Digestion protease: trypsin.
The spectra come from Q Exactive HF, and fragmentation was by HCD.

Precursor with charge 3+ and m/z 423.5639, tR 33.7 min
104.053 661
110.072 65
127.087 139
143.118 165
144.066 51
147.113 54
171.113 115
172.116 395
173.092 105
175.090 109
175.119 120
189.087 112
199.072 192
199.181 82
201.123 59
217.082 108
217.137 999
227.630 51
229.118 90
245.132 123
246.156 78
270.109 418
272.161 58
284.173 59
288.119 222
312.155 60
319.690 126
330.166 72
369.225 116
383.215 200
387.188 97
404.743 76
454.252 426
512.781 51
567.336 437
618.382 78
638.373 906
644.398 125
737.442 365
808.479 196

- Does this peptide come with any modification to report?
  None.

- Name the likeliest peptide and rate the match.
  MLDTAVALAHAR (confident, 99%)

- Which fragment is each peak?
  104.053	immonium M
110.072	immonium H
143.118	AV-CO internal
171.113	AV internal
173.092	TA internal
175.119	y1
189.087	DT-CO internal
199.072	DT-H2O internal
201.123	LD-CO internal
217.082	DT internal
217.137	a2
227.630	y4^2
229.118	LD internal
245.132	b2
246.156	y2
270.109	DTA-H2O internal
272.161	TAV internal
284.173	y5^2
288.119	DTA internal
312.155	LDT-H2O internal
319.690	y6^2
330.166	LDT internal
369.225	y7^2
383.215	y3
387.188	DTAV internal
404.743	y8^2
454.252	y4
512.781	y10^2
567.336	y5
638.373	y6
737.442	y7
808.479	y8

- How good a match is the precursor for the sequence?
  We calculate m/z 423.5642, so the error is -0.6 ppm.

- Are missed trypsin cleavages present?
  It has none.

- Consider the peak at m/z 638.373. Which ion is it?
  Ion: y6. m/z: 638.373. Corresponds to the last 6 residues (ALAHAR), charge 1+.